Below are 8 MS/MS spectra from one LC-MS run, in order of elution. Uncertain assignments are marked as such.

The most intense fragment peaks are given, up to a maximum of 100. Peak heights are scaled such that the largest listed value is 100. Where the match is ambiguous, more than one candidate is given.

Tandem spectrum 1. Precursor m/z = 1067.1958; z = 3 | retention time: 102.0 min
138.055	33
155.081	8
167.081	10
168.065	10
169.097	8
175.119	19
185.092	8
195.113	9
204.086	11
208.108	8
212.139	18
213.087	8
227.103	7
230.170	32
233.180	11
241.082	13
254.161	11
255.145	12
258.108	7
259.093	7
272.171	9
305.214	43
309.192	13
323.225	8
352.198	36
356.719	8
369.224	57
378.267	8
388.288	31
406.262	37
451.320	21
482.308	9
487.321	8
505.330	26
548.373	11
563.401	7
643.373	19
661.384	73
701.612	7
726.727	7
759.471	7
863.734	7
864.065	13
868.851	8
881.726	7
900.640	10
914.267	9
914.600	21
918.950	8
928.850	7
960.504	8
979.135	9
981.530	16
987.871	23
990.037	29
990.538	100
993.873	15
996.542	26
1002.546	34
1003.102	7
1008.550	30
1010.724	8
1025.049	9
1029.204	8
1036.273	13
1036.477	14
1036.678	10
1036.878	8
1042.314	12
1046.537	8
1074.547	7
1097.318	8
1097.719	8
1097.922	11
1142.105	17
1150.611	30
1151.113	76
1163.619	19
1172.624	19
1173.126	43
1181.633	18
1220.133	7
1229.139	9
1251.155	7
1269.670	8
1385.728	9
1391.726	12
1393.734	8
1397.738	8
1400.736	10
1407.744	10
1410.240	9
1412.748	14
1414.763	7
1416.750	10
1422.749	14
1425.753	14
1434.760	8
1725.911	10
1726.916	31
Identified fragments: 175.119 [y1]; 254.161 [y2-H2O]; 255.145 [y2-NH3]; 272.171 [y2]; 305.214 [tag ion]; 352.198 [y3-NH3]; 369.224 [y3]; 378.267 [a1]; 406.262 [b1]; 482.308 [y4]; 487.321 [b2-H2O]; 505.330 [b2]; 661.384 [b4-H3PO4]; 981.530 [y20-NH3 2+]; 990.037 [y20 2+]; 1725.911 [y18]
Rank 1: [+304.2071]-TVSS[+79.9663]PPTS[+79.9663]PRPGSAATVSASTSNIIPPR
Match confidence: 0.70
Other candidates: [+304.2071]-TVS[+79.9663]SPPTS[+79.9663]PRPGSAATVSASTSNIIPPR [0.10]
Neutral mass: 3198.566 Da

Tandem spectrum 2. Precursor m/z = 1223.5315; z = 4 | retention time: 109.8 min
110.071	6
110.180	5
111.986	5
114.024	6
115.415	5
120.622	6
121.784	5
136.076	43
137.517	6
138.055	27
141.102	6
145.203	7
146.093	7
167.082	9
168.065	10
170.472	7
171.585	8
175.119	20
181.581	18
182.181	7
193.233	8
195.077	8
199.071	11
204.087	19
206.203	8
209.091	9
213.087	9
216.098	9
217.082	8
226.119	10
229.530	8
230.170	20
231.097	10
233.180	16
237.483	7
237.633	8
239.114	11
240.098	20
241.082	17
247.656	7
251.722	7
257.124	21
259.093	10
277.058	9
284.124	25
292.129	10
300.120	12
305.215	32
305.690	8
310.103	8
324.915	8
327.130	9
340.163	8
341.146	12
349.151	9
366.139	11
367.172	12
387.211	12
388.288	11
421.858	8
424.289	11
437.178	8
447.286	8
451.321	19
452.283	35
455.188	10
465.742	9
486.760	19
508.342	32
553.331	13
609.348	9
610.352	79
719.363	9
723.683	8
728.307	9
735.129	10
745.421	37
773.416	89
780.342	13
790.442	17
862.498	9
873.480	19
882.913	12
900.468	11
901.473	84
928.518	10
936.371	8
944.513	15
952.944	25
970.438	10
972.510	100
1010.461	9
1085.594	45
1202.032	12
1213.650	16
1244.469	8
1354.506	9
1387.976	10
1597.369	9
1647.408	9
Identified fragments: 136.076 [Imm-Y]; 305.215 [tag ion]; 349.151 [int(GYQ)]; 424.289 [a1]; 451.321 [y1]; 452.283 [b1]; 508.342 [y2]; 553.331 [b2]; 610.352 [b3]; 719.363 [y10 2+]; 745.421 [a4]; 773.416 [b4]; 873.480 [a5]; 882.913 [y13-H3PO4 2+]; 901.473 [b5]; 944.513 [a6]; 972.510 [b6]; 1085.594 [b7]; 1213.650 [b8]
Rank 1: [+304.2071]-FTGYQAIQQQS[+79.9663]SSETEGEGGNTADASS[+79.9663]EEEGDRVEEDGK[+304.2071]
Match confidence: 0.15
Other candidates: [+304.2071]-FTGYQAIQQQSS[+79.9663]SETEGEGGNTADASS[+79.9663]EEEGDRVEEDGK[+304.2071] [0.15]; [+304.2071]-FTGYQAIQQQSSSETEGEGGNTADAS[+79.9663]S[+79.9663]EEEGDRVEEDGK[+304.2071] [0.15]; [+304.2071]-FTGYQAIQQQSSS[+79.9663]ETEGEGGNTADASS[+79.9663]EEEGDRVEEDGK[+304.2071] [0.10]
Neutral mass: 4890.097 Da

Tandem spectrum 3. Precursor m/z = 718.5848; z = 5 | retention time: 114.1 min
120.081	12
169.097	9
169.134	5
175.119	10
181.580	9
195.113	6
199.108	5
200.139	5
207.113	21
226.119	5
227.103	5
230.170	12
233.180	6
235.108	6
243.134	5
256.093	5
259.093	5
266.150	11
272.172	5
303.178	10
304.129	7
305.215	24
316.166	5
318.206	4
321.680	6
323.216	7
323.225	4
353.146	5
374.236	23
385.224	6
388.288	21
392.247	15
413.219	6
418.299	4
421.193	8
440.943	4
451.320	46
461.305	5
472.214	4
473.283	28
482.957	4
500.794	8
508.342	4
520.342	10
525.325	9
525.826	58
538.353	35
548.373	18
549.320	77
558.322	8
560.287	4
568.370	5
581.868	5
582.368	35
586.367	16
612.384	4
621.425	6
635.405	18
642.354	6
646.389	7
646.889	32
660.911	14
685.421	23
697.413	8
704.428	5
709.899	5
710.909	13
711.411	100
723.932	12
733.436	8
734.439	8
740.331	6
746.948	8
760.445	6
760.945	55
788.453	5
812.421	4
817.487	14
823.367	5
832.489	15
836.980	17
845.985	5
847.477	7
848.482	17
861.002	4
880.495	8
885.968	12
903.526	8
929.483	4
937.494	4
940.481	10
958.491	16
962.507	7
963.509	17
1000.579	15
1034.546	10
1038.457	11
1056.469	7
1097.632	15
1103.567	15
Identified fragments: 305.215 [tag ion]; 318.206 [y3 2+]; 392.247 [b1]; 451.320 [y1]; 461.305 [a2]; 520.342 [y2-H2O]; 525.826 [b4 2+]; 538.353 [y2]; 582.368 [b5 2+]; 612.384 [y6-H3PO4 2+]; 635.405 [y3]; 646.889 [b6 2+]; 660.911 [y7-H3PO4 2+]; 704.428 [y4-H3PO4]; 709.899 [y7 2+]; 711.411 [b7 2+]; 760.945 [b8 2+]; 817.487 [b9 2+]; 861.002 [b10 2+]; 885.968 [y11-H3PO4 2+]; 929.483 [y12-H3PO4 2+]
Rank 1: [+304.2071]-SPEK[+304.2071]IEEVLSPEGS[+79.9663]PSK[+304.2071]S[+79.9663]PSK[+304.2071]
Match confidence: 0.80
Other candidates: [+304.2071]-SPEK[+304.2071]IEEVLS[+79.9663]PEGSPSK[+304.2071]S[+79.9663]PSK[+304.2071] [0.10]; [+304.2071]-SPEK[+304.2071]IEEVLSPEGS[+79.9663]PS[+79.9663]K[+304.2071]SPSK[+304.2071] [0.05]
Neutral mass: 3587.888 Da

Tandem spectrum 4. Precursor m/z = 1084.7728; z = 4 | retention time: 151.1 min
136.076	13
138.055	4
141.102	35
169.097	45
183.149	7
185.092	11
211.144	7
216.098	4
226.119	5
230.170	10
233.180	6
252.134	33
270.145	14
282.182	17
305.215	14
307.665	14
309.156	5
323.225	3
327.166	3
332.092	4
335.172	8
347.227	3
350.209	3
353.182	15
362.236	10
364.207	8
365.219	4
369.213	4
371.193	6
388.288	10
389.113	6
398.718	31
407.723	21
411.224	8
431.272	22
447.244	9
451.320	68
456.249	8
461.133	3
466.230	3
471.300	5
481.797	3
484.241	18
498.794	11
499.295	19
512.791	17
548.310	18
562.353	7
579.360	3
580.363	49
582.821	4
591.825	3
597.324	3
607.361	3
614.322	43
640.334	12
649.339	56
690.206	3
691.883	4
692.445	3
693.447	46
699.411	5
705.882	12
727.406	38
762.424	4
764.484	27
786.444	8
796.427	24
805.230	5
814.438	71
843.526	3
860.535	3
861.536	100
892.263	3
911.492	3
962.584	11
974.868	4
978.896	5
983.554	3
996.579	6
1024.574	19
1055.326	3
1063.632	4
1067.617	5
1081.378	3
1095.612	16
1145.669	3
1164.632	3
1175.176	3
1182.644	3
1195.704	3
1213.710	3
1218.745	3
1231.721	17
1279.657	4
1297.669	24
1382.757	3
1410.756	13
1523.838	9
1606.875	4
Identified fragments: 136.076 [Imm-Y]; 141.102 [int(PA-CO)]; 169.097 [int(PA)]; 183.149 [int(PL-CO)]; 185.092 [int(SP)]; 211.144 [int(PL)]; 216.098 [int(TN)]; 252.134 [int(PAT-H2O)]; 270.145 [int(PAT)]; 282.182 [int(PLA)]; 305.215 [tag ion]; 307.665 [b3 2+]; 347.227 [y3 2+]; 362.236 [b1]; 364.207 [b4 2+]; 369.213 [int(SPLA)]; 371.193 [int(PATT)]; 398.718 [b5-H2O 2+]; 407.723 [b5 2+]; 411.224 [int(PALE)]; 431.272 [y5 2+]; 447.244 [b6-H2O 2+]; 451.320 [y1]; 456.249 [b6 2+]; 471.300 [a2]; 481.797 [y6 2+]; 484.241 [int(PLASD)]; 499.295 [b2]; 512.791 [b7 2+]; 548.310 [b8 2+]; 562.353 [y2-H2O]; 580.363 [y2]; 582.821 [b9-H2O 2+]; 591.825 [b9 2+]; 597.324 [int(PLASDI)]; 607.361 [y9-H2O 2+]; 614.322 [b3]; 640.334 [b10-H2O 2+]; 649.339 [b10 2+]; 693.447 [y3]; 699.411 [a4]; 705.882 [b11 2+]; 727.406 [b4]; 762.424 [b12 2+]; 764.484 [y4]; 786.444 [a5]; 796.427 [b5-H2O]; 814.438 [b5]; 843.526 [y5-H2O]; 861.536 [y5]; 911.492 [b6]; 962.584 [y6]; 996.579 [a7]; 1024.574 [b7]; 1063.632 [y7]; 1067.617 [a8]; 1095.612 [b8]; 1164.632 [b9-H2O]; 1182.644 [b9]; 1213.710 [y9-H2O]; 1231.721 [y9]; 1279.657 [b10-H2O]; 1297.669 [b10]; 1382.757 [a11]; 1410.756 [b11]; 1523.838 [b12]; 1606.875 [b13-H2O]
Rank 1: [+304.2071]-GHDLSPLASDILTNTS[+79.9663]GSM[+15.9949]DEGDDYLPATTPALEK[+304.2071]
Match confidence: 0.25
Other candidates: [+304.2071]-GHDLSPLASDILTNTSGS[+79.9663]M[+15.9949]DEGDDYLPATTPALEK[+304.2071] [0.25]; [+304.2071]-GHDLSPLASDILTNT[+79.9663]SGSM[+15.9949]DEGDDYLPATTPALEK[+304.2071] [0.20]; [+304.2071]-GHDLSPLASDILT[+79.9663]NTSGSM[+15.9949]DEGDDYLPATTPALEK[+304.2071] [0.20]
Neutral mass: 4335.062 Da

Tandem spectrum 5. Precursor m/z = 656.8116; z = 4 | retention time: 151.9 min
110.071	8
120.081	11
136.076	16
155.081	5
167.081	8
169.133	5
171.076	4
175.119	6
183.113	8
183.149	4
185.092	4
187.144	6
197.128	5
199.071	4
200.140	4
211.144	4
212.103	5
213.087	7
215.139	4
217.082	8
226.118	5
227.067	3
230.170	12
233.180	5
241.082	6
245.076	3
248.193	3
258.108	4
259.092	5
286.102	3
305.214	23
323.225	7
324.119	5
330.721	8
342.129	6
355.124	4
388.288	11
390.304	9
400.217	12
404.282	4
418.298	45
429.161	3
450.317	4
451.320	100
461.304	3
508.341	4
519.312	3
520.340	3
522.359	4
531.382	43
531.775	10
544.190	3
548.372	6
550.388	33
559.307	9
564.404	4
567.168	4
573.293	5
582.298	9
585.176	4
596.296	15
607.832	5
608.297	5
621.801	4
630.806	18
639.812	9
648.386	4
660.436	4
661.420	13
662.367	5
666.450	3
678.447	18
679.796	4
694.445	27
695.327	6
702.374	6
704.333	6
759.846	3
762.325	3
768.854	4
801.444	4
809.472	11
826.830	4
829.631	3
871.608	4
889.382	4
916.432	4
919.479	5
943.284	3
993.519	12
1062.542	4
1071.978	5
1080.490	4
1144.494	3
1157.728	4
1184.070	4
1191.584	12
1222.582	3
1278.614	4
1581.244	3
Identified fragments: 136.076 [Imm-Y]; 305.214 [tag ion]; 390.304 [a1]; 418.298 [b1]; 451.320 [y1]; 531.382 [b2]; 550.388 [y2]; 660.436 [y3-H2O]; 661.420 [y3-NH3]; 666.450 [a3]; 678.447 [y3]; 694.445 [b3]; 809.472 [b4]; 993.519 [b6-H3PO4]
Rank 1: [+304.2071]-IIYDS[+79.9663]DS[+79.9663]ESEETLQVK[+304.2071]
Match confidence: 0.30
Other candidates: [+304.2071]-IIYDS[+79.9663]DSES[+79.9663]EETLQVK[+304.2071] [0.20]; [+304.2071]-IIYDS[+79.9663]DSESEET[+79.9663]LQVK[+304.2071] [0.20]; [+304.2071]-IIYDSDSES[+79.9663]EET[+79.9663]LQVK[+304.2071] [0.10]
Neutral mass: 2623.217 Da

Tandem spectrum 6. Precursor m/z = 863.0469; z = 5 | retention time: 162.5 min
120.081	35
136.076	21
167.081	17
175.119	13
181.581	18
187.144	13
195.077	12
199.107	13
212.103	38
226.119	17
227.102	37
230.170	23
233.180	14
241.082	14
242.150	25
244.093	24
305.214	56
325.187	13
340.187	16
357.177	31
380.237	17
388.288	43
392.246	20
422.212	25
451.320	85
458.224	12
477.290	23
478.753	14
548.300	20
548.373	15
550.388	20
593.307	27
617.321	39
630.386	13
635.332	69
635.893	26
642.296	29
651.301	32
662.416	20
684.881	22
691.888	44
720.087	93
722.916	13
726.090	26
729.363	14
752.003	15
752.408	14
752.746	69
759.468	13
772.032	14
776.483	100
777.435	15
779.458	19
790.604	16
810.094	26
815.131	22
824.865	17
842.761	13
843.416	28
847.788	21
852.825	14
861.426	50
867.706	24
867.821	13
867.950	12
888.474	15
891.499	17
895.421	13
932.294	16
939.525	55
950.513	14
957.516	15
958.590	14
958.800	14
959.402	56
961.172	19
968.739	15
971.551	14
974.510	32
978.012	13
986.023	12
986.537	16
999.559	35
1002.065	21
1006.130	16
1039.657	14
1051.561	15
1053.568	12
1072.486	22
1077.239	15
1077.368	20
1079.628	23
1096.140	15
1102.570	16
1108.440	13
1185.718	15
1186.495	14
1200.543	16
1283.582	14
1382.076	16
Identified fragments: 305.214 [tag ion]; 340.187 [int(PEL)]; 357.177 [int(LQD)]; 392.246 [b1]; 451.320 [y1]; 458.224 [int(TLQD)]; 548.300 [b3-H2O]; 550.388 [y2]; 635.332 [b4-H3PO4]; 635.893 [y9-H3PO4 2+]; 684.881 [y9 2+]; 752.746 [y15 3+]; 776.483 [y4]; 810.094 [y17 3+]; 847.788 [y18 3+]; 861.426 [b6-H3PO4]; 888.474 [int(PGDK[+304.2071]AD)]; 958.590 [y6-H3PO4]; 959.402 [b6]; 974.510 [b7-H3PO4]; 1072.486 [b7]; 1079.628 [y15-H3PO4 2+]; 1102.570 [b8-H3PO4]; 1200.543 [b8]; 1283.582 [b9-H2O]
Rank 1: [+304.2071]-SSSS[+79.9663]PELQTLQDILGDPGDK[+304.2071]ADVGRLS[+79.9663]PEVK[+304.2071]
Match confidence: 0.45
Other candidates: [+304.2071]-SSS[+79.9663]SPELQTLQDILGDPGDK[+304.2071]ADVGRLS[+79.9663]PEVK[+304.2071] [0.30]; [+304.2071]-SS[+79.9663]SSPELQTLQDILGDPGDK[+304.2071]ADVGRLS[+79.9663]PEVK[+304.2071] [0.10]
Neutral mass: 4310.198 Da

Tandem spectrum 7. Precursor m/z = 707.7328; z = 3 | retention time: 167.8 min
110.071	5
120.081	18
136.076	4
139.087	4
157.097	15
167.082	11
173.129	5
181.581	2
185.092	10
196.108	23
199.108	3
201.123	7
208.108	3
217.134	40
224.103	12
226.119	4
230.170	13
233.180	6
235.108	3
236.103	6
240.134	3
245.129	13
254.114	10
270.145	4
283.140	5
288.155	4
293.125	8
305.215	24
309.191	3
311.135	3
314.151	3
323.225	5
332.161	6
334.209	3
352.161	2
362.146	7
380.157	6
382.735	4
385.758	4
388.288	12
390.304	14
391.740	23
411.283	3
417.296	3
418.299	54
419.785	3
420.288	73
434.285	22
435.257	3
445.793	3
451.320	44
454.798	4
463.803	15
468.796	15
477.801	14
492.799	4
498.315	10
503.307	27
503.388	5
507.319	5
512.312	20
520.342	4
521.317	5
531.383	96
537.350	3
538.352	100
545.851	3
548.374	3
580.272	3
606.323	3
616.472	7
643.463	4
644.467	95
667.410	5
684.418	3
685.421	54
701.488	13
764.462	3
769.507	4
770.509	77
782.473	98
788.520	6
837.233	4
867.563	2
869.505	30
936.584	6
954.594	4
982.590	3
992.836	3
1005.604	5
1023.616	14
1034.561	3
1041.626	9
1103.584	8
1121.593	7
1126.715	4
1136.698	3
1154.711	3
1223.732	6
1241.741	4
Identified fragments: 120.081 [Imm-F]; 157.097 [int(PS-CO)]; 167.082 [int(PS-H2O)]; 173.129 [int(SL-CO)]; 185.092 [int(PS)]; 201.123 [int(SL)]; 217.134 [int(PF-CO)]; 235.108 [int(FS)]; 245.129 [int(PF)]; 270.145 [int(SSL-H2O)]; 288.155 [int(SSL)]; 305.215 [tag ion]; 314.151 [int(SPF-H2O)]; 332.161 [int(SPF)]; 334.209 [y3-H2O 2+]; 382.735 [y4-H2O 2+]; 390.304 [a1]; 391.740 [y4 2+]; 418.299 [b1]; 435.257 [y5 2+]; 451.320 [y1]; 503.388 [a2]; 520.342 [y2-H2O]; 531.383 [b2]; 538.352 [y2]; 616.472 [a3]; 644.467 [b3]; 667.410 [y3-H2O]; 685.421 [y3]; 701.488 [b4]; 764.462 [y4-H2O]; 770.509 [b5-H3PO4]; 782.473 [y4]; 867.563 [b6-H3PO4]; 869.505 [y5]; 954.594 [b7-H3PO4]; 982.590 [y6]; 1034.561 [b7-H2O]; 1041.626 [b8-H3PO4]; 1121.593 [b8-H2O]; 1154.711 [b9-H3PO4]; 1241.741 [b10-H3PO4]
Rank 1: [+304.2071]-LLLGS[+79.9663]PSSLSPFSK[+304.2071]
Match confidence: 0.98
Neutral mass: 2120.177 Da

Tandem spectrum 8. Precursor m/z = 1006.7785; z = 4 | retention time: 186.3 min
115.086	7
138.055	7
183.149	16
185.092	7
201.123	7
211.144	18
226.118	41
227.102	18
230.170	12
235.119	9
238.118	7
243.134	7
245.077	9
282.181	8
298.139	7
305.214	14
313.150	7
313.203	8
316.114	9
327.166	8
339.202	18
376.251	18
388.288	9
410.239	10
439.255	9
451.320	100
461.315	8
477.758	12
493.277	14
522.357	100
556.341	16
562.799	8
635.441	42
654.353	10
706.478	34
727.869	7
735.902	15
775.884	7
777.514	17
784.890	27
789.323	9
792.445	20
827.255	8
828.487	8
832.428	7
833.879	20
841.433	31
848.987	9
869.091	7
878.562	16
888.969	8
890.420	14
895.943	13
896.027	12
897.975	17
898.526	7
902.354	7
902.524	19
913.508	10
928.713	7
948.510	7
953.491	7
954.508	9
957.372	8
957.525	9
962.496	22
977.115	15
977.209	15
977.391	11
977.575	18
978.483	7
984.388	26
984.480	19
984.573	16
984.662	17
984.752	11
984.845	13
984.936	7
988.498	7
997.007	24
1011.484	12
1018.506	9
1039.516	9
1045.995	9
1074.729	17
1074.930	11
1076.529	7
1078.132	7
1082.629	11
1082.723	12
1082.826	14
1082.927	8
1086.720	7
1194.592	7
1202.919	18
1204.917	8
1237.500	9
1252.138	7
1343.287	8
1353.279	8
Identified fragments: 305.214 [tag ion]; 313.150 [int(SPQ)]; 316.114 [int(AED)]; 339.202 [int(PQL)]; 410.239 [int(PQLA)]; 451.320 [y1]; 461.315 [b1]; 477.758 [b5 2+]; 522.357 [y2]; 635.441 [y3]; 706.478 [y4]; 727.869 [b11-H3PO4 2+]; 777.514 [y5]; 784.890 [b12-H3PO4 2+]; 833.879 [b12 2+]; 841.433 [b13-H3PO4 2+]; 878.562 [y6]; 890.420 [b13 2+]; 897.975 [b14-H3PO4 2+]; 954.508 [b5]; 962.496 [b15-H3PO4 2+]; 1011.484 [b15 2+]; 1045.995 [b16-H2O 2+]
Rank 1: [+304.2071]-RLS[+79.9663]NVSSSGS[+79.9663]INLLESPQLATLAEDVTAALAK[+304.2071]
Match confidence: 0.20
Other candidates: [+304.2071]-RLS[+79.9663]NVSS[+79.9663]SGSINLLESPQLATLAEDVTAALAK[+304.2071] [0.20]; [+304.2071]-RLS[+79.9663]NVSSS[+79.9663]GSINLLESPQLATLAEDVTAALAK[+304.2071] [0.20]; [+304.2071]-RLS[+79.9663]NVS[+79.9663]SSGSINLLESPQLATLAEDVTAALAK[+304.2071] [0.15]
Neutral mass: 4023.085 Da

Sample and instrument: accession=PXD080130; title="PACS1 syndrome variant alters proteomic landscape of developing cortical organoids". The sample was obtained from Homo sapiens. Organoids were sonicated and digested with trypsin on S-Traps, then labelled in five TMTpro 16-plexes with a pooled reference channel. Peptides were split for high-pH reverse-phase fractionation (8 fractions) and Fe-NTA phosphopeptide enrichment (5 fractions), then analysed on an Orbitrap Fusion Lumos. Recorded for this sample: material: cortical organoids. Protease: trypsin. The instrument was Orbitrap Fusion Lumos, and the fragmentation method was HCD.